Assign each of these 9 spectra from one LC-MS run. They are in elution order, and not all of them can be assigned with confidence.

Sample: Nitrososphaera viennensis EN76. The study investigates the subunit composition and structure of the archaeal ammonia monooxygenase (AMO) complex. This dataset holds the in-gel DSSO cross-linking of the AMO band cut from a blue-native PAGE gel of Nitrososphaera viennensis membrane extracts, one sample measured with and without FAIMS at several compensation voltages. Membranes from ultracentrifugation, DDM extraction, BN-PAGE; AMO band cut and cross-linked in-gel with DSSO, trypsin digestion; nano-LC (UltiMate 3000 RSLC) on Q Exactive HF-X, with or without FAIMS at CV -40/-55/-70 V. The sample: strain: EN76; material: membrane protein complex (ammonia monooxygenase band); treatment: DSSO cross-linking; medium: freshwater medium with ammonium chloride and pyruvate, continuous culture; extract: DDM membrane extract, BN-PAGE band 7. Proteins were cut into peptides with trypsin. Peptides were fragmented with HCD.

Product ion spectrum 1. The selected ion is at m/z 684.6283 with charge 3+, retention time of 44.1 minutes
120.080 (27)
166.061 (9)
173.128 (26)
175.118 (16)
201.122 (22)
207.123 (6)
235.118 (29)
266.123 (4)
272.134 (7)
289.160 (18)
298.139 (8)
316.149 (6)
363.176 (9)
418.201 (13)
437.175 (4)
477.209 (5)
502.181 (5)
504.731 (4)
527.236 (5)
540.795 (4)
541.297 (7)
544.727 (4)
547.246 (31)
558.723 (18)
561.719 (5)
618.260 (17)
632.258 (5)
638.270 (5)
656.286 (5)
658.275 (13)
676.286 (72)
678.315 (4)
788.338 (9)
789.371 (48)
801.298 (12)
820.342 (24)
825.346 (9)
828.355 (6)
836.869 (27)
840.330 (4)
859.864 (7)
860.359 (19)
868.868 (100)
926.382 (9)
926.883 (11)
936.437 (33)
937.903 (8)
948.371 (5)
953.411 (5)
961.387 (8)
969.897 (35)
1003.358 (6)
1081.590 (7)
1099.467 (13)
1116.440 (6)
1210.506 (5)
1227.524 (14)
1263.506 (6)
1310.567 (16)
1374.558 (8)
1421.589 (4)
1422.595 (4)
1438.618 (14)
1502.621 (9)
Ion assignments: 120.08: F immonium, 173.13: a2, 175.12: y1, 201.12: b2, 207.12: internal PH-CO, 235.12: internal PH, 266.12: internal HQ, 272.13: y2-NH3, 289.16: y2, 298.14: b3-H2O, 316.15: b3, 363.18: internal PHQ, 418.20: y3, 437.18: internal SDPH, 477.21: b8++, 547.25: y4, 558.72: b9++, 632.26: b10++, 638.27: internal PHQM[Oxidation]Q, 658.28: y5-H2O, 676.29: y5, 678.32: b6, 788.34: y12-CH4SO++, 789.37: y6, 801.30: internal PHQM[Oxidation]QM[Dioxidation], 820.34: y12++, 825.35: b7, 836.87: y13-CH4SO++, 859.86: y13-H2O++, 860.36: y13-NH3++, 868.87: y13++, 926.38: y14++, 926.88: y14++ 13C, 936.44: y7, 937.90: y15-CH4SO++, 953.41: b8, 961.39: y15-NH3++, 969.90: y15++, 1099.47: y8, 1116.44: b9, 1210.51: y9-NH3, 1227.52: y9, 1263.51: b10, 1310.57: y10-CH4SO, 1374.56: y10, 1438.62: y11-CH4SO, 1502.62: y11
Shortlist:
1) ISDPHQM[Oxidation]QM[Dioxidation]FLEEENR (confidence 0.90)
Intensity explained: 89%; Backbone bonds with an ion: 15 of 15

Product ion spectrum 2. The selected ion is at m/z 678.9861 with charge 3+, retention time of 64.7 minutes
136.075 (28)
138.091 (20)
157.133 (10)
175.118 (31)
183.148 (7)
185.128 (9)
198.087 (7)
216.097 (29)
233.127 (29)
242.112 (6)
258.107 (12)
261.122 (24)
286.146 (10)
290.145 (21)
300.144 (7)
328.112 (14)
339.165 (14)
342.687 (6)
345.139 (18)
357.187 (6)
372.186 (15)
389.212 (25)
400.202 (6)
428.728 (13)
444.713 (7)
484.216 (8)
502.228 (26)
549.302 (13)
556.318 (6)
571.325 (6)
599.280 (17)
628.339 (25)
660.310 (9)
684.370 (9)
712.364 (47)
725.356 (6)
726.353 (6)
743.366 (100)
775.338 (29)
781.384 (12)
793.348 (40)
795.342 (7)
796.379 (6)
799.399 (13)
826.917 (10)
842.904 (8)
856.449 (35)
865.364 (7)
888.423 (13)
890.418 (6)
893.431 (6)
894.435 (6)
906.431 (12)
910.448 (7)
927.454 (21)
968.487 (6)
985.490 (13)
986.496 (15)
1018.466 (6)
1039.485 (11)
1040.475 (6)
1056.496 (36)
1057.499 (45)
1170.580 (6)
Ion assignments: 136.08: Y immonium, 175.12: y1, 286.15: y2, 400.20: y7++, 628.34: y5, 725.36: b7-H2O, 726.35: b7-NH3, 743.37: b7, 781.38: y7-H2O, 799.40: y7, 888.42: b8-H2O, 906.43: b8
Shortlist:
1) GNVDMILYDQSGNVKDE[Dehydrated]R (confidence 0.30)
2) GNVDMILYDQSGNVKD[Dehydrated]ER (confidence 0.05)

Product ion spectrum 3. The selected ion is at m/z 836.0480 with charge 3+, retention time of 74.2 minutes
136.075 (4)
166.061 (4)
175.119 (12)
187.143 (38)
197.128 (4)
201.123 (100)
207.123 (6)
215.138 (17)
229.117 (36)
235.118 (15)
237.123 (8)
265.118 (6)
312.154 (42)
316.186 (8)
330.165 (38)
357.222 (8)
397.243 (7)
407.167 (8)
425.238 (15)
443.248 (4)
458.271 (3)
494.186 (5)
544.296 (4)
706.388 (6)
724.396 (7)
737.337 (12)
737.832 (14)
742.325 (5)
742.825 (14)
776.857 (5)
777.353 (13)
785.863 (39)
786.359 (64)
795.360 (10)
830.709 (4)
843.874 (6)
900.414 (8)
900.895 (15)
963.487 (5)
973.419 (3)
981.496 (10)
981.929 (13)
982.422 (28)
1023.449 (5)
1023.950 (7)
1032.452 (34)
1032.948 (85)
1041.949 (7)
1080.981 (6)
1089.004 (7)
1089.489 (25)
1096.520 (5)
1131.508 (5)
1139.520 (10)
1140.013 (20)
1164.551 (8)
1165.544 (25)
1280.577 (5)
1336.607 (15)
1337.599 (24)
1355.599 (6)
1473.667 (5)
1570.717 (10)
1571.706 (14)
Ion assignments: none
Shortlist: unassigned

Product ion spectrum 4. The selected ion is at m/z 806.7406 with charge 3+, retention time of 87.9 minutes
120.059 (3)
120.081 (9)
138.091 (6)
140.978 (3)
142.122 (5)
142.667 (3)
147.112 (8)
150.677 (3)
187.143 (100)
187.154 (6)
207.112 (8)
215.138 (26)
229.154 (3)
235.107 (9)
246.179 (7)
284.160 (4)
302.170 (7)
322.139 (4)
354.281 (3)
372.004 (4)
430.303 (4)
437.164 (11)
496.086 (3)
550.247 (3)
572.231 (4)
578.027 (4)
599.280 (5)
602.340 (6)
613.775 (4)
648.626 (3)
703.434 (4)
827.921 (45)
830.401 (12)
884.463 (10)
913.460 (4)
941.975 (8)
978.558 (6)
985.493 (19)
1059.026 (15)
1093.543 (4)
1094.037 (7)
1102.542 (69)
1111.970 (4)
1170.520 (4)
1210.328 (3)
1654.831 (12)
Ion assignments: none
Shortlist: unknown

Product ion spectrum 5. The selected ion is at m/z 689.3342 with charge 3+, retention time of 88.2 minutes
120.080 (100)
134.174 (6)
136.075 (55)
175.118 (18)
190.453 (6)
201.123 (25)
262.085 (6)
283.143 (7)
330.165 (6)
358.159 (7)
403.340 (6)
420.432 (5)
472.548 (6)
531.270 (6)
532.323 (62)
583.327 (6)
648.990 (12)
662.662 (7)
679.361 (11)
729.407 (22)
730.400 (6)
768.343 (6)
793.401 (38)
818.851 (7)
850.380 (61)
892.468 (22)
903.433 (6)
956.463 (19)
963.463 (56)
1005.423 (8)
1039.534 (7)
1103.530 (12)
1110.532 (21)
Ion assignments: none
Shortlist: not identified

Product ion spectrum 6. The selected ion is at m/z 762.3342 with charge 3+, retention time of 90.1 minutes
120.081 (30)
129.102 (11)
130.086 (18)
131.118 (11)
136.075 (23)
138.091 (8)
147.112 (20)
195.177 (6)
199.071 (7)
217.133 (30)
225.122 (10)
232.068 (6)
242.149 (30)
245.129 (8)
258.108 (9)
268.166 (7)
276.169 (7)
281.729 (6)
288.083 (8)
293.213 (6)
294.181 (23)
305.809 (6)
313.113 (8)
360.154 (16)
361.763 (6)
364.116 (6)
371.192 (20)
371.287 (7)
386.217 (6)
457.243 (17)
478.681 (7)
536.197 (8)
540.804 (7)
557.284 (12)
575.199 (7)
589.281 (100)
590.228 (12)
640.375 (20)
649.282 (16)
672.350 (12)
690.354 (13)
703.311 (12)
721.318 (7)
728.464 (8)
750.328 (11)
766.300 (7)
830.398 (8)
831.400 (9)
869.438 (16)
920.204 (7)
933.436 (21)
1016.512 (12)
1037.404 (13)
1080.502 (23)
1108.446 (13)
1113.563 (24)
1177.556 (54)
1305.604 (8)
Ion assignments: 120.08: F immonium, 129.10: y1-H2O, 130.09: y1-NH3, 136.08: Y immonium, 147.11: y1, 217.13: internal PF-CO, 225.12: b2-NH3, 242.15: b2, 245.13: internal PF, 258.11: internal QE, 276.17: y2-H2O, 288.08: internal N[Deamidated]N[Deamidated]G, 294.18: y2, 360.15: internal PFD, 364.12: internal DM[Oxidation]T, 371.19: b3, 457.24: y3, 536.20: internal QEYD, 557.28: y9-CH4SO++, 589.28: y9++, 649.28: b5, 721.32: internal PFDM[Oxidation]TI, 750.33: b6, 869.44: y7-CH4SO, 933.44: y7, 1016.51: y8-CH4SO, 1037.40: b9, 1080.50: y8, 1108.45: b10, 1113.56: y9-CH4SO, 1177.56: y9, 1305.60: y11
Shortlist:
1) IQEYDTN[Deamidated]N[Deamidated]GAPFDM[Oxidation]TIYFK (confidence 0.98)
Intensity explained: 74%; Backbone bonds with an ion: 12 of 18

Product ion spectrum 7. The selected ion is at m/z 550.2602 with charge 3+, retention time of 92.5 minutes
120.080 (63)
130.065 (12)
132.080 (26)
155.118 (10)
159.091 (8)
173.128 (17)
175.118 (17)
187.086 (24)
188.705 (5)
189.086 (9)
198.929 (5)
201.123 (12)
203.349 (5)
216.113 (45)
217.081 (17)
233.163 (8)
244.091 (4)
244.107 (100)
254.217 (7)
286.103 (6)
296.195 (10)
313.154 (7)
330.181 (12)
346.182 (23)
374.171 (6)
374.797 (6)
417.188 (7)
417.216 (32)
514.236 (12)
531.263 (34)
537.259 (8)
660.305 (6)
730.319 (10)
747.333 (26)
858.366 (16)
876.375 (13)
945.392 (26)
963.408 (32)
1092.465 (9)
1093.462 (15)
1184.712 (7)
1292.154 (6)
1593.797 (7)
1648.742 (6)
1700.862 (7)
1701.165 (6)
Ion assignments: none
Shortlist: unassigned

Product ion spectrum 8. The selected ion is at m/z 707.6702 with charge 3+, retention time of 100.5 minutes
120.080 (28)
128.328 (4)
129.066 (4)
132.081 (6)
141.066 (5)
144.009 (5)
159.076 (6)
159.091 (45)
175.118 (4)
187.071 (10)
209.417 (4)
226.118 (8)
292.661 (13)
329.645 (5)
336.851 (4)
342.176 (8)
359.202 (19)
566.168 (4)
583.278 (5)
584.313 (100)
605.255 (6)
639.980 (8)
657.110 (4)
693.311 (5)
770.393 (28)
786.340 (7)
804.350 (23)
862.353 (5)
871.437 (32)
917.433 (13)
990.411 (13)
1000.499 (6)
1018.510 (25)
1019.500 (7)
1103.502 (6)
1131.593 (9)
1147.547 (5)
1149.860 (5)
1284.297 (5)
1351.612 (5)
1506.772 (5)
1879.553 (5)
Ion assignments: 120.08: F immonium, 159.08: a2, 159.09: W immonium, 175.12: y1, 187.07: b2, 226.12: internal PQ, 292.66: y5++, 342.18: y3-NH3, 359.20: y3, 584.31: y5, 605.26: internal PN[Deamidated]GSFT, 770.39: y6, 862.35: b9, 871.44: y7, 990.41: b10, 1000.50: y8-H2O, 1018.51: y8, 1103.50: b11, 1131.59: y9, 1351.61: b13
Shortlist:
1) ADPN[Deamidated]GSFTAQIFTWPQPSR (confidence 0.90)
Intensity explained: 73%; Backbone bonds with an ion: 9 of 18

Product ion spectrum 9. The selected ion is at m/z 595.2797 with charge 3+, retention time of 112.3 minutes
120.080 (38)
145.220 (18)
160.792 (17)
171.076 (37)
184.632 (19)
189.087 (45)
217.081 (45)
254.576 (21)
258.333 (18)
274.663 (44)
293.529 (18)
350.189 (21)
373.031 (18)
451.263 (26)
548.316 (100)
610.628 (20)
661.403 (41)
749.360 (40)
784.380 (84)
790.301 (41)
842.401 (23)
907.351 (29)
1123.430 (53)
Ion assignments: 120.08: F immonium, 189.09: a2, 217.08: b2, 274.66: y4++, 451.26: y3, 548.32: y4, 661.40: y5, 784.38: y13++, 790.30: b7, 1123.43: b10
Shortlist:
1) TDAFFADFADLPLYR with a sodium ion in place of a proton (+21.982 Da); the site is not settled (confidence 0.40)